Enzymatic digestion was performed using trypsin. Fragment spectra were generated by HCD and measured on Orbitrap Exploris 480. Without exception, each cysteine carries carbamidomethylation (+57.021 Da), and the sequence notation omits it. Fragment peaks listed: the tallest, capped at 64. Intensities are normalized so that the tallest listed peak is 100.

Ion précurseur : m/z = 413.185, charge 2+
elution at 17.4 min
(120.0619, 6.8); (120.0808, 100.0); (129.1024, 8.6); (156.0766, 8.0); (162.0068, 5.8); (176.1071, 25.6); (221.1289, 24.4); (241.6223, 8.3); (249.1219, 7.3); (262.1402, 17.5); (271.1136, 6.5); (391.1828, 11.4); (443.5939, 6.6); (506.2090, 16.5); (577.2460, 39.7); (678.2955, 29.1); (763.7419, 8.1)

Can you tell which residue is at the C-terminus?
K (lysine).

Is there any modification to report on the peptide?
No, none.

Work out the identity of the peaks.
mz,ion
120.0808,immonium F
129.1024,y1-H2O
221.1289,a2
249.1219,b2
262.1402,y2
391.1828,y3
506.2090,y4
577.2460,y5
678.2955,y6

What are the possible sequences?
FTADEDK
Assignment confidence: 0.99

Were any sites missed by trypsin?
No missed cleavages.